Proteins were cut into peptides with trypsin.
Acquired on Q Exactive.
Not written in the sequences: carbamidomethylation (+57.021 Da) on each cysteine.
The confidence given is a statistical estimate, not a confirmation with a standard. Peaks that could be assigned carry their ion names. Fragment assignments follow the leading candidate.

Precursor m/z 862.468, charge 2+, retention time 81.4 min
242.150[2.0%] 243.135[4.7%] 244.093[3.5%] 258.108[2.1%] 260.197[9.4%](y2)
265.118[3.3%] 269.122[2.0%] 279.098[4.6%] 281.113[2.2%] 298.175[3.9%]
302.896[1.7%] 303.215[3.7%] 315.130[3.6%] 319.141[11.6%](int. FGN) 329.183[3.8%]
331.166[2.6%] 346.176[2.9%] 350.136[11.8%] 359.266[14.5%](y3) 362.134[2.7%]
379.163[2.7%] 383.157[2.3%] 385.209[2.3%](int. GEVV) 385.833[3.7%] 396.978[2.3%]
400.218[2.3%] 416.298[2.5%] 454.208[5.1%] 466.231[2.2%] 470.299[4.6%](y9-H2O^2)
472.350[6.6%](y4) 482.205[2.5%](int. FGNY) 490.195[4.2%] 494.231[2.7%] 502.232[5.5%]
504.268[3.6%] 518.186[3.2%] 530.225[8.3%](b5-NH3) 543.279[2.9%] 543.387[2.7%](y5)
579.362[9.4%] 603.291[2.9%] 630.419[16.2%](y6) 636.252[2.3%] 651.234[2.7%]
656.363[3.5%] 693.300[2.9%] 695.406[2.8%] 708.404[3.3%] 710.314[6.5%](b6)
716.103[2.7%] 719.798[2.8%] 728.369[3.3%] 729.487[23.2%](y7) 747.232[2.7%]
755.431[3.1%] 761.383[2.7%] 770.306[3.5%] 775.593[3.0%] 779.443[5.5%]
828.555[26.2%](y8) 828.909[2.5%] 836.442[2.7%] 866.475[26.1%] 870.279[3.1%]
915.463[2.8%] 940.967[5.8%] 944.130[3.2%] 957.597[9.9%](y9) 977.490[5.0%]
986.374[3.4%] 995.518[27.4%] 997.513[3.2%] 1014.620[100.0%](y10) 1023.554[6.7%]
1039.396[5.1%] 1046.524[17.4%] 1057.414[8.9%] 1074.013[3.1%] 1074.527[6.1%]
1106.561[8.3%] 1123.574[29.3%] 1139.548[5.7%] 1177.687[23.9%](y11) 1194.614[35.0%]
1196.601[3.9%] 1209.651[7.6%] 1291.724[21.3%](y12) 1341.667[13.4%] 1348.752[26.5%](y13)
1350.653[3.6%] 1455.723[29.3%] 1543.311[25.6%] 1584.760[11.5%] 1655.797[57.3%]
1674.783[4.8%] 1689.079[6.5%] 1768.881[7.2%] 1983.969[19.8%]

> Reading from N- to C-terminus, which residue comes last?
Lysine, i.e. K.

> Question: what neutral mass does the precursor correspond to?
1722.921 Da, where the mass equals 2 times (m/z − 1.00728).

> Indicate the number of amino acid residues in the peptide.
Peptide length = 16 residues.

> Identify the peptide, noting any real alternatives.
DLFGNYGEVVSAIVIK (prob. 99%)
Further peaks fit a co-eluting peptide: AYDAGEYDTAIEYSQLAENFAQESAEYIKR, charge 4, m/z 862.15; its peaks: y2 303.215, b3 350.136, y3 416.298, y4 579.362, y5 708.404, y6 779.443, y7 866.475, b9 986.374, y8 995.518, b10 1057.414, y9 1123.574, y10 1194.614, y12 1455.723, y13 1584.760, y14 1655.797, y15 1768.881, y17 1983.969